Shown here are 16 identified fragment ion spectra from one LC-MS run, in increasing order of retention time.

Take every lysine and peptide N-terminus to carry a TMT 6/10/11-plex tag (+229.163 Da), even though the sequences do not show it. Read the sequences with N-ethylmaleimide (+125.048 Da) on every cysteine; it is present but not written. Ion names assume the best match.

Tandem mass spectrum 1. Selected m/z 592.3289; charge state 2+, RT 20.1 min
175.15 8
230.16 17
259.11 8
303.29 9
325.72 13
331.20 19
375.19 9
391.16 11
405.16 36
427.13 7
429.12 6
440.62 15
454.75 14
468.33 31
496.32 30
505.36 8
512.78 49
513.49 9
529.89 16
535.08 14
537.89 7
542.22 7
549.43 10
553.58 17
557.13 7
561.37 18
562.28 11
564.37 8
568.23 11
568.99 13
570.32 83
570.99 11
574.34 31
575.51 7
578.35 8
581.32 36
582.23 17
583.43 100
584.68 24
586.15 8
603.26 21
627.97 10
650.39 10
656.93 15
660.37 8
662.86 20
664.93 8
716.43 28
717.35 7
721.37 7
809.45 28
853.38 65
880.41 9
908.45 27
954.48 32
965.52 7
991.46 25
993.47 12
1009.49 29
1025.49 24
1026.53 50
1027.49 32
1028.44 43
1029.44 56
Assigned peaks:
* 175.15 = y1 +R
* 375.19 = y3 +VT
* 603.26 = y4 +C
* 716.43 = y5 +I
* 853.38 = y6 +H
* 427.13 = y6++
* 331.20 = b1 +T
* 468.33 = b2 +H
* 581.32 = b3 +I
* 809.45 = b4 +C
* 405.16 = b4++
* 908.45 = b5 +V
* 454.75 = b5++
* 1009.49 = b6 +T
* 505.36 = b6++
* 259.11 = y2-NH3
* 586.15 = y4-NH3
* 564.37 = b3-NH3
* 991.46 = b6-H2O
* 303.29 = a1
* 583.43 = p-H2O++
* 582.23 = b3 iso1
* 717.35 = y5 iso1
Likeliest peptide: THICVTR (confidence 0.99)
Monoisotopic mass: 1182.6382 Da
Bond coverage: 6 of 6
Precursor neutral mass: 1182.643 Da

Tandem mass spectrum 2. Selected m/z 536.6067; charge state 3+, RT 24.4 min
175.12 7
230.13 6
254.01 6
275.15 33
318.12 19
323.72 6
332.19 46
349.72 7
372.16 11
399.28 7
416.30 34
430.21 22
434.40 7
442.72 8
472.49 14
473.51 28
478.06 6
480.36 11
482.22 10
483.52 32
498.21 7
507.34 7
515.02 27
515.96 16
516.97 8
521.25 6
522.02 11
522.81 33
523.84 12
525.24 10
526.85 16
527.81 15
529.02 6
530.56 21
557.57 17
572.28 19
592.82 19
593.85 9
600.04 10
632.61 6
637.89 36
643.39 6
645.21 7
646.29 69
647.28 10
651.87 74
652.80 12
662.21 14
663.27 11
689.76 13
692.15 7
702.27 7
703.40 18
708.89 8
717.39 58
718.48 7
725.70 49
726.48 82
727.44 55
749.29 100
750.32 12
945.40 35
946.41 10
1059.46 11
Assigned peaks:
* 175.12 = y1 +R
* 662.21 = y4 +QCM
* 749.29 = y5 +S
* 945.40 = y7 +PV
* 473.51 = y7++
* 1059.46 = y8 +N
* 275.15 = b2++ +YR
* 332.19 = b3++ +N
* 430.21 = b5++ +PV
* 651.87 = b8++ +SQC
* 717.39 = b9++ +M
* 750.32 = y5 iso1
Likeliest peptide: YRNPVSQCMR (confidence 0.99)
Monoisotopic mass: 1606.7911 Da
Bond coverage: 6 of 9
Precursor neutral mass: 1606.798 Da

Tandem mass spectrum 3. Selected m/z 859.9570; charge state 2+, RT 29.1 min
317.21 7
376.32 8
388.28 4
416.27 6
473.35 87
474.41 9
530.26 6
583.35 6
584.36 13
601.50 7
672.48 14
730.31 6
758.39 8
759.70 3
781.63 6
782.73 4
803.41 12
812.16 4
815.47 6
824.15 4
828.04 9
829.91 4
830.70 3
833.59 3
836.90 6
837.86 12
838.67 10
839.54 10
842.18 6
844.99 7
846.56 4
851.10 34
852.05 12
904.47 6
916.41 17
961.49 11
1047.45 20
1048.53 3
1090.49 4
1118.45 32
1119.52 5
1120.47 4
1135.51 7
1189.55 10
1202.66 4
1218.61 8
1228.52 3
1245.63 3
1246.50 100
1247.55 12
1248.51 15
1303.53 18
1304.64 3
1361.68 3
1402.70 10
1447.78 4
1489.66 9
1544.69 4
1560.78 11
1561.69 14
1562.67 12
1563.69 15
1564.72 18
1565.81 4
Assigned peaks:
* 376.32 = y1 +K
* 473.35 = y2 +P
* 601.50 = y3 +Q
* 672.48 = y4 +A
* 803.41 = y5 +M
* 904.47 = y6 +T
* 961.49 = y7 +G
* 1189.55 = y8 +C
* 1303.53 = y9 +N
* 1402.70 = y10 +V
* 317.21 = b1 +S
* 416.27 = b2 +V
* 530.26 = b3 +N
* 758.39 = b4 +C
* 815.47 = b5 +G
* 916.41 = b6 +T
* 1047.45 = b7 +M
* 1118.45 = b8 +A
* 1246.50 = b9 +Q
* 583.35 = y3-H2O
* 584.36 = y3-NH3
* 1228.52 = b9-H2O
* 388.28 = a2
* 730.31 = a4
* 1090.49 = a8
* 851.10 = p-H2O++
* 474.41 = y2 iso1
* 1048.53 = b7 iso1
* 1119.52 = b8 iso1
* 1247.55 = b9 iso1
* 1304.64 = y9 iso1
Likeliest peptide: SVNCGTMAQPK (confidence 0.99)
Monoisotopic mass: 1717.8897 Da
Bond coverage: 10 of 10
Precursor neutral mass: 1717.899 Da

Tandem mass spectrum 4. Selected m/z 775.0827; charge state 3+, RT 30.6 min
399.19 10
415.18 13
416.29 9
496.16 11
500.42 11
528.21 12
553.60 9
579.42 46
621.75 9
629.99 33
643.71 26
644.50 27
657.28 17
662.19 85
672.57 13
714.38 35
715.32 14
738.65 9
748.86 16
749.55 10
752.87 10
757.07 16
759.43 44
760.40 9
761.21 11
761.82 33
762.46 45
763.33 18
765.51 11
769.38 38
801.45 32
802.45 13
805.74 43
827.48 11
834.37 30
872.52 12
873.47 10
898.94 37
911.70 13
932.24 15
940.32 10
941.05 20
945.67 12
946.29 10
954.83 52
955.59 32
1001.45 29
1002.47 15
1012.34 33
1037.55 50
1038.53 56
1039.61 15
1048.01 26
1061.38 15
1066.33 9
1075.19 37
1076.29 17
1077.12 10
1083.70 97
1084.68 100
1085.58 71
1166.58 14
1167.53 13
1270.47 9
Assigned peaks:
* 657.28 = y7
* 714.38 = y8 +G
* 827.48 = y9 +L
* 1037.55 = y11 +PL
* 1166.58 = y12 +E
* 662.19 = y13++ +R
* 761.82 = y15++ +AE
* 898.94 = y18++ +GSE
* 1012.34 = y20++ +NL
* 415.18 = b2 +AN
* 528.21 = b3 +L
* 672.57 = b5 +GS
* 801.45 = b6 +E
* 872.52 = b7 +A
* 1001.45 = b8 +E
* 579.42 = b9++ +R
* 643.71 = b10++ +E
* 748.86 = b12++ +PL
* 805.74 = b13++ +L
* 834.37 = b14++ +G
* 1075.19 = b20++
* 399.19 = y4-NH3
* 945.67 = b17-H2O++
* 500.42 = a3
* 954.83 = b17++ or y19++
* 769.38 = p-H2O+++
* 715.32 = y8 iso1
* 802.45 = b6 iso1
* 1002.47 = b8 iso1
Likeliest peptide: ANLGSEAEREPLLGPGSPGSR (confidence 0.99)
Monoisotopic mass: 2322.2131 Da
Bond coverage: 13 of 20
Precursor neutral mass: 2322.226 Da

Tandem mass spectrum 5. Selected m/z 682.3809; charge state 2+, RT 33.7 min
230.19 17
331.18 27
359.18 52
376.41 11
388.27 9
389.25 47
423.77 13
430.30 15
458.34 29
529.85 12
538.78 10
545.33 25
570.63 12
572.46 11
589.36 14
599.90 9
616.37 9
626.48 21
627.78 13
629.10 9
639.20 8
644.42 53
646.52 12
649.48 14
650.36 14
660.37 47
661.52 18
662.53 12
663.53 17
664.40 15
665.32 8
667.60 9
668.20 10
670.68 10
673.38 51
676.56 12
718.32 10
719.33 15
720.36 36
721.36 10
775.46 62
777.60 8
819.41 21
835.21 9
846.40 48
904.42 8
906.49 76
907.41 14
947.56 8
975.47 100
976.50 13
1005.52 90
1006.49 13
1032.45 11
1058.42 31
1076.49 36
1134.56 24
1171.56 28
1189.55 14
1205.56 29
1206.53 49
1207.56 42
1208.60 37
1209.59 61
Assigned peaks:
* 389.25 = y3 +TIR
* 589.36 = y5 +AE
* 720.36 = y6 +M
* 819.41 = y7 +V
* 906.49 = y8 +S
* 1005.52 = y9 +V
* 359.18 = b1 +E
* 458.34 = b2 +V
* 545.33 = b3 +S
* 644.42 = b4 +V
* 775.46 = b5 +M
* 846.40 = b6 +A
* 975.47 = b7 +E
* 1076.49 = b8 +T
* 1189.55 = b9 +I
* 1171.56 = b9-H2O
* 331.18 = a1
* 430.30 = a2
* 616.37 = a4
* 673.38 = p-H2O++
* 721.36 = y6 iso1
* 907.41 = y8 iso1
* 976.50 = b7 iso1
* 1006.49 = y9 iso1
Likeliest peptide: EVSVMAETIR (confidence 0.99)
Monoisotopic mass: 1362.7380 Da
Bond coverage: 9 of 9
Precursor neutral mass: 1362.747 Da

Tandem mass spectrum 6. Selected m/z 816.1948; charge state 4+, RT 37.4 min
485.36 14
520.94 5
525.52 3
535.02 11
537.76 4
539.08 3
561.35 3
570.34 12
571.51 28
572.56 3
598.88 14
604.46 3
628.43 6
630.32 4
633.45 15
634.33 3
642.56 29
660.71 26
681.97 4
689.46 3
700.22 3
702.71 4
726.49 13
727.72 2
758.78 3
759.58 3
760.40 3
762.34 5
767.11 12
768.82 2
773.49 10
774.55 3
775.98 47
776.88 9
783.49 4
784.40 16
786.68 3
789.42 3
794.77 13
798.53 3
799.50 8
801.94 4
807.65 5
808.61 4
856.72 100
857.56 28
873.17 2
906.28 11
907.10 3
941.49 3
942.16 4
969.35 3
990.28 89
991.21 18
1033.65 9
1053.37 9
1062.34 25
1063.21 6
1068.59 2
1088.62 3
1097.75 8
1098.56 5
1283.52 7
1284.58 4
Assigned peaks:
* 856.72 = y11++
* 906.28 = y12++ +V
* 990.28 = y14++ +PA
* 660.71 = y14+++
* 1033.65 = y15++ +S
* 1062.34 = y16++ +G
* 1097.75 = y17++ +A
* 969.35 = b7
* 485.36 = b7++
* 1068.59 = b8 +V
* 535.02 = b8++
* 570.34 = b9++ +A
* 598.88 = b10++ +G
* 1283.52 = b11 +S
* 642.56 = b11++
* 726.49 = b13++ +PA
* 775.98 = b14++ +V
* 873.17 = b16++ +PP
* 767.11 = b14-H2O++
* 1284.58 = b11 iso1
Likeliest peptide: SHVEDGDVAGSPAVPPAEQDPMKLK (confidence 0.99)
Monoisotopic mass: 3260.7320 Da
Bond coverage: 8 of 24
Precursor neutral mass: 3260.750 Da

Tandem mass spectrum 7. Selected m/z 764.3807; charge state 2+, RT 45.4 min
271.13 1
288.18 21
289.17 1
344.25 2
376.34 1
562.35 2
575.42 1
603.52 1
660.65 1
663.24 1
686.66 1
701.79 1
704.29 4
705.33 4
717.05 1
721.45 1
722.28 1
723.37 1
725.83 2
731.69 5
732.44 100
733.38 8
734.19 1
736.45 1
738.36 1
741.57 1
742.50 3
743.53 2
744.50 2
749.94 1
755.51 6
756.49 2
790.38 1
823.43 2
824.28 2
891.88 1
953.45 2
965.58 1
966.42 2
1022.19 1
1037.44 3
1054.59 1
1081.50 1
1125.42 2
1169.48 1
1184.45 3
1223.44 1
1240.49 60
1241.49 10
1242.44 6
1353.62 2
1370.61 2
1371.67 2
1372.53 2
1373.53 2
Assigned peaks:
* 288.18 = y2 +IR
* 966.42 = y7
* 1184.45 = y9 +FA
* 1125.42 = b7
* 1240.49 = b8 +D
* 755.51 = p-H2O++
* 1241.49 = b8 iso1
Likeliest peptide: NFACYTADIR (confidence 0.99)
Monoisotopic mass: 1526.7391 Da
Bond coverage: 4 of 9
Precursor neutral mass: 1526.747 Da

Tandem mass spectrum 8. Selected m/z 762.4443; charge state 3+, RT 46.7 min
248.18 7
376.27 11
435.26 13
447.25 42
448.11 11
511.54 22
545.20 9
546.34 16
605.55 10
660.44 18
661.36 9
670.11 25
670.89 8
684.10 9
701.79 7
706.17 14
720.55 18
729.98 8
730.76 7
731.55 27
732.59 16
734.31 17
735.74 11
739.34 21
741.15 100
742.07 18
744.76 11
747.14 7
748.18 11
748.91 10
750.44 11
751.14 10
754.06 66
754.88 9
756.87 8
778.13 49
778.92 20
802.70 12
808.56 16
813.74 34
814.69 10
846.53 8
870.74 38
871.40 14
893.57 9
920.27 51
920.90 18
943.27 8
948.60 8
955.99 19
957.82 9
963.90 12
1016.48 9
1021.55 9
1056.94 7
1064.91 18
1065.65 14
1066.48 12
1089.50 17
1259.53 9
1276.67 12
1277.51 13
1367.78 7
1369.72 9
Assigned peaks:
* 376.27 = y1 +K
* 447.25 = y2 +A
* 546.34 = y3 +V
* 660.44 = y4 +N
* 731.55 = y5 +A
* 846.53 = y6 +D
* 893.57 = b6
* 1021.55 = b7 +Q
* 511.54 = b7++
* 605.55 = b9++ +MG
* 670.11 = b10++ +E
* 720.55 = b11++ +T
* 778.13 = b12++ +D
* 813.74 = b13++ +A
* 870.74 = b14++ +N
* 920.27 = b15++ +V
* 955.99 = b16++ +A
* 448.11 = y2 iso1
* 661.36 = y4 iso1
* 732.59 = y5 iso1
Likeliest peptide: RVVPLVQMGETDANVAK (confidence 0.99)
Monoisotopic mass: 2284.2979 Da
Bond coverage: 10 of 16
Precursor neutral mass: 2284.311 Da

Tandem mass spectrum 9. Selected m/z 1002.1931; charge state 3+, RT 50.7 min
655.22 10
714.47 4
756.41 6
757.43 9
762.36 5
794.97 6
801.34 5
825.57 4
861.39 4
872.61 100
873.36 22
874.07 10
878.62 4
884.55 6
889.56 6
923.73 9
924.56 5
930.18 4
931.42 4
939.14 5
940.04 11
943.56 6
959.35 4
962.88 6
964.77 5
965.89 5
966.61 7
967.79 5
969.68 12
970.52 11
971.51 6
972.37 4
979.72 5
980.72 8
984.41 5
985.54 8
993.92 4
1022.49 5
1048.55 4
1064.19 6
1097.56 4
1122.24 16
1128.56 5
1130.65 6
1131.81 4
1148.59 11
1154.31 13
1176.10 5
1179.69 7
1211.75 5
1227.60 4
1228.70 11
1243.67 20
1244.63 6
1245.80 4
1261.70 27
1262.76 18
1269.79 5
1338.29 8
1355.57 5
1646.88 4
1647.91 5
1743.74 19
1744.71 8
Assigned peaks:
* 714.47 = y6
* 801.34 = y7 +S
* 1128.56 = y9 +CV
* 1227.60 = y10 +V
* 1355.57 = y11 +Q
* 1646.88 = y14 +PGH
* 1743.74 = y15 +P
* 872.61 = y15++
* 979.72 = y17++ +TI
* 756.41 = b5
* 884.55 = b7 +AG
* 1148.59 = b9 +YT
* 1261.70 = b10 +I
* 825.57 = b14++
* 889.56 = b15++ +Q
* 939.14 = b16++ +V
* 1130.65 = b9-H2O
* 1243.67 = b10-H2O
* 1131.81 = b9-H2O iso1
* 1262.76 = b10 iso1
* 1647.91 = y14 iso1
* 1744.71 = y15 iso1
Likeliest peptide: TPQTVAGYTIPPGHQVCVSPTVNQR (confidence 0.90)
Monoisotopic mass: 3003.5439 Da
Bond coverage: 11 of 24
Precursor neutral mass: 3003.557 Da

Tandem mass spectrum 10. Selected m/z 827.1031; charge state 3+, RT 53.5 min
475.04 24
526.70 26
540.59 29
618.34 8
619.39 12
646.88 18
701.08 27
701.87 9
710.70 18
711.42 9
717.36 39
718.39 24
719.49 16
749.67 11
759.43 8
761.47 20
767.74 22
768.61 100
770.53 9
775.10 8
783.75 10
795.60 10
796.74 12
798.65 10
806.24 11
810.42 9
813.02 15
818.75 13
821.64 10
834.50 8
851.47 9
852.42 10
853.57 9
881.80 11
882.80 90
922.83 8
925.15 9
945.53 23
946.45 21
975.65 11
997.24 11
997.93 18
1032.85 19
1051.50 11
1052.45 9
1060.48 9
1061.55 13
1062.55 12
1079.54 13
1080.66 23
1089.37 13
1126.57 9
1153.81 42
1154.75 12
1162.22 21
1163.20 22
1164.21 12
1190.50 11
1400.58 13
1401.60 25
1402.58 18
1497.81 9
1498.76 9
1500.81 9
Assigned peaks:
* 618.34 = y5
* 717.36 = y6 +V
* 945.53 = y8 +ID
* 1060.48 = y9 +D
* 1400.58 = y12 +PNE
* 701.08 = y12++
* 997.24 = y18++
* 851.47 = b6
* 475.04 = b7++ +P
* 1079.54 = b8 +M
* 540.59 = b8++
* 710.70 = b11++ +PNE
* 1061.55 = b8-H2O
* 834.50 = b6-NH3 or y15-H2O++
Likeliest peptide: RTPPLGPMPNEDIDVSNLER (confidence 0.90)
Monoisotopic mass: 2478.2740 Da
Bond coverage: 8 of 19
Precursor neutral mass: 2478.287 Da

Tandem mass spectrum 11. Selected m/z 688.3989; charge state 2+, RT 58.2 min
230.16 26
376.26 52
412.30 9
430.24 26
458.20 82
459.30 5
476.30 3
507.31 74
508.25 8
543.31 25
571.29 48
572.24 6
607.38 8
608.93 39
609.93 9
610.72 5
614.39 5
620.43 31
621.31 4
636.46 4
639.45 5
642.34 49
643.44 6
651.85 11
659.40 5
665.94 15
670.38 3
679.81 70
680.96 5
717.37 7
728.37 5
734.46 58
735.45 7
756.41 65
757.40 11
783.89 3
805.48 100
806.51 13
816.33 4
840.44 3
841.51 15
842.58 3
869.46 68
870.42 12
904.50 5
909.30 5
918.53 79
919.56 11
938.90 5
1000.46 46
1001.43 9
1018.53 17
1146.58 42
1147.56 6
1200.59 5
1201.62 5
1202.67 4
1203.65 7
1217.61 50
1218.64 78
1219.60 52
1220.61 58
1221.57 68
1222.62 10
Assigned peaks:
* 376.26 = y1 +K
* 507.31 = y2 +M
* 620.43 = y3 +I
* 734.46 = y4 +N
* 805.48 = y5 +A
* 918.53 = y6 +I
* 458.20 = b1 +C
* 571.29 = b2 +I
* 642.34 = b3 +A
* 756.41 = b4 +N
* 869.46 = b5 +I
* 1000.46 = b6 +M
* 717.37 = y4-NH3
* 430.24 = a1
* 543.31 = a2
* 614.39 = a3
* 728.37 = a4
* 841.51 = a5
* 459.30 = b1 iso1
* 508.25 = y2 iso1
* 572.24 = b2 iso1
* 621.31 = y3 iso1
* 643.44 = b3 iso1
* 735.45 = y4 iso1
* 757.40 = b4 iso1
* 806.51 = y5 iso1
* 870.42 = b5 iso1
* 919.56 = y6 iso1
* 1001.43 = b6 iso1
Likeliest peptide: CIANIMK (confidence 0.99)
Monoisotopic mass: 1374.7769 Da
Bond coverage: 6 of 6
Precursor neutral mass: 1374.783 Da

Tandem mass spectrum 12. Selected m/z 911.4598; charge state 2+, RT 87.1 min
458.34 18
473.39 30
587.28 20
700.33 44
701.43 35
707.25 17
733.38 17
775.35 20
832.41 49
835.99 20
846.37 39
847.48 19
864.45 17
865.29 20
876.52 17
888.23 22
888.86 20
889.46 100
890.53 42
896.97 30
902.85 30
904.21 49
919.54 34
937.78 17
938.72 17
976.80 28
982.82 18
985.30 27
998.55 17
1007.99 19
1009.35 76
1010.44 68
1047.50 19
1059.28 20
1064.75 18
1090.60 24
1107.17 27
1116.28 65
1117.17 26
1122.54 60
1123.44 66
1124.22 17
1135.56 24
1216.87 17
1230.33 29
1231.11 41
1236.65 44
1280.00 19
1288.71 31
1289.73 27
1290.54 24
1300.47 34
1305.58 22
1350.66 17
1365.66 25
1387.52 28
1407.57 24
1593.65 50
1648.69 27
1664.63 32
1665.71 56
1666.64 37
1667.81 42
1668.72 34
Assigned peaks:
* 700.33 = y5
* 1047.50 = y8 +AYL
* 458.34 = b1 +C
* 587.28 = b2 +E
* 775.35 = b4 +TS
* 846.37 = b5 +A
* 1009.35 = b6 +Y
* 1122.54 = b7 +L
* 1387.52 = b9-H2O
* 902.85 = p-H2O++
* 847.48 = b5 iso1
Likeliest peptide: CETSAYLPWLER (confidence 0.99)
Monoisotopic mass: 1820.8970 Da
Bond coverage: 6 of 11
Precursor neutral mass: 1820.905 Da

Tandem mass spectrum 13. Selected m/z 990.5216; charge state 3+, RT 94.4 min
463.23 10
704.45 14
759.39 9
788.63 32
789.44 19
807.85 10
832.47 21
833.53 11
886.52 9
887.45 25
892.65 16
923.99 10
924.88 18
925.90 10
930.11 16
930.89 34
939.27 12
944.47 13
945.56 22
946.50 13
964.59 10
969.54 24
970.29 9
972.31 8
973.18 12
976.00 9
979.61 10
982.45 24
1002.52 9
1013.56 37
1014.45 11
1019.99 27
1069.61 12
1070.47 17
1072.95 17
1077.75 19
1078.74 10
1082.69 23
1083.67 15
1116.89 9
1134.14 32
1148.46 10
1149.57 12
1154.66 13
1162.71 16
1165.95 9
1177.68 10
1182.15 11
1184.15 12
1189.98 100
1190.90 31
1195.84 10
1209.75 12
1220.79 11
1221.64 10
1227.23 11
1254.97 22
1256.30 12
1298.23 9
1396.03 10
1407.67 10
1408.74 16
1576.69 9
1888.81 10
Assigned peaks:
* 463.23 = y2 +SK
* 704.45 = y4 +LQ
* 832.47 = y5 +Q
* 945.56 = y6 +L
* 1082.69 = y7 +H
* 1195.84 = y8 +L
* 1077.75 = y16++
* 1220.79 = y20++
* 759.39 = b5
* 1148.46 = b9
* 788.63 = b12++ +CQA
* 944.47 = b15++ +AQL
* 1069.61 = b17++ +HL
* 1189.98 = b19++ +QL
* 976.00 = y14-H2O++
* 833.53 = y5 iso1
* 946.50 = y6 iso1
* 1083.67 = y7 iso1
Likeliest peptide: NWSAAGNAFCQAAQLHLQLQSK (confidence 0.99)
Monoisotopic mass: 2968.5383 Da
Bond coverage: 12 of 21
Precursor neutral mass: 2968.543 Da

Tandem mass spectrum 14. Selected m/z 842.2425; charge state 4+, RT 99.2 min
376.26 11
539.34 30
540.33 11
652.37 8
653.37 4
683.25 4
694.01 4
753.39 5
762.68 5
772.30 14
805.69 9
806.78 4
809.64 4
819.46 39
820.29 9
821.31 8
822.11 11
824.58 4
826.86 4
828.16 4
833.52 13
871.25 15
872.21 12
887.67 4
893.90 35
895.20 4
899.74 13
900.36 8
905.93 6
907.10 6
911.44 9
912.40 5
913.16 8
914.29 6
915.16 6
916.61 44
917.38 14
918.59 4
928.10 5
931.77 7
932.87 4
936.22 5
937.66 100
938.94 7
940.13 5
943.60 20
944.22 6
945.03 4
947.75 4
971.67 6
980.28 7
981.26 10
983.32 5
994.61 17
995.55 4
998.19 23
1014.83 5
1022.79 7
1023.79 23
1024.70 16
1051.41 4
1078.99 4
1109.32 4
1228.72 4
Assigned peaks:
* 376.26 = y1 +K
* 539.34 = y2 +Y
* 652.37 = y3 +I
* 753.39 = y4 +T
* 911.44 = y6 +GT
* 916.61 = b4
* 1228.72 = b7 +ALQ
* 694.01 = b9++ +SA
* 772.30 = b11++ +GV
* 871.25 = b13++ +VV
* 980.28 = b15++ +SM
* 1023.79 = b16++ +S
* 540.33 = y2 iso1
* 653.37 = y3 iso1
* 912.40 = y6 iso1
Likeliest peptide: EKISALQSAGVVVSMSPAQLGTTIYK (confidence 0.99)
Monoisotopic mass: 3364.9248 Da
Bond coverage: 12 of 25
Precursor neutral mass: 3364.941 Da

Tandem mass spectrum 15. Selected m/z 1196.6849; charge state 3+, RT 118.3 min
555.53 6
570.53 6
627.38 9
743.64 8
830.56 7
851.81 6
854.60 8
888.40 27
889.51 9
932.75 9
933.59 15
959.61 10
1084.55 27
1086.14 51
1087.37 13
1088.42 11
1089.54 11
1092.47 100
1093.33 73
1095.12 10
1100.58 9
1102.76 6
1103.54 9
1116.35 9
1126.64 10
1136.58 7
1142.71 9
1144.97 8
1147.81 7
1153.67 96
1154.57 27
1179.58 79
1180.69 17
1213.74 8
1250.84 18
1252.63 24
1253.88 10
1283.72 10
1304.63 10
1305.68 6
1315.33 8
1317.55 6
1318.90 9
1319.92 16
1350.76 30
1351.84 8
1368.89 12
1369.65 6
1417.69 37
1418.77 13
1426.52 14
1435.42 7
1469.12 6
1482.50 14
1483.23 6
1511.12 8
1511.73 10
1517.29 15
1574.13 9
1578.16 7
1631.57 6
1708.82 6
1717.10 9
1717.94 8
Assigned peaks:
* 888.40 = y7
* 1084.55 = y9 +PV
* 1213.74 = y10 +E
* 1086.14 = y17++
* 1142.71 = y18++ +I
* 1250.84 = y20++ +SE
* 1315.33 = y21++ +E
* 1517.29 = y24++ +FQE
* 1574.13 = y25++ +I
* 555.53 = b3 +VLI
* 830.56 = b5 +FQ
* 959.61 = b6 +E
* 1304.63 = b9 +ESE
* 1417.69 = b10 +I
* 1252.63 = b18++
* 1350.76 = b20++ +PV
* 1578.16 = b25++
* 1179.58 = b17-H2O++ or b17-NH3++
* 889.51 = y7 iso1
* 1305.68 = b9 iso1
* 1418.77 = b10 iso1
Likeliest peptide: VLIFQEESEIPASVFVKEPVPSAAEGK (confidence 0.90)
Monoisotopic mass: 3587.0107 Da
Bond coverage: 11 of 26
Precursor neutral mass: 3587.033 Da

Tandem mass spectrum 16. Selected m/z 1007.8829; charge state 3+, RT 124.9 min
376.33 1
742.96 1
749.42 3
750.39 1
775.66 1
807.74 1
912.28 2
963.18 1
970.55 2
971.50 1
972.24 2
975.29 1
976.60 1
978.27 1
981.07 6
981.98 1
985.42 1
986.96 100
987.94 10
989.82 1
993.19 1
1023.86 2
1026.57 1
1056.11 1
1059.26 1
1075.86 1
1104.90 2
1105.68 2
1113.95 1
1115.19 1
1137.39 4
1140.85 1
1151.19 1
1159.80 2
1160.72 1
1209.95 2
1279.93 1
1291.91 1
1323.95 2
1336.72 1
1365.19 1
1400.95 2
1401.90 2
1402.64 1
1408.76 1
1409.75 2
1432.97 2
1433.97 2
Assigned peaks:
* 749.42 = y4
* 1137.39 = b18++
* 750.39 = y4 iso1
Likeliest peptide: GLGM(ox)TLSYLFREPATINYPFEK (confidence 0.90)
Monoisotopic mass: 3020.6087 Da
Bond coverage: 1 of 21
Precursor neutral mass: 3020.627 Da

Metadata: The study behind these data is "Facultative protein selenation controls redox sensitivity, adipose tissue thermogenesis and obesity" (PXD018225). The sample material stems from Mus musculus. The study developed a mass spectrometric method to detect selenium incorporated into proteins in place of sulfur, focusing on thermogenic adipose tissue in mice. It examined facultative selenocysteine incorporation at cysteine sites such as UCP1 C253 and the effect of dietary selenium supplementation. Tissue homogenized with TCEP and iodoacetamide or NEM alkylation, LysC/trypsin digestion, C18 SPE; nanoLC C18 180 min gradient, data-dependent MS/MS on Orbitrap (Fusion/Velos), some experiments with TMT SPS-MS3 quantitation. The proteins underwent trypsin digestion. Peptides were fragmented with CID and the spectra were recorded on LTQ Orbitrap Velos. Expect fragment mass errors of up to 0.5 m/z.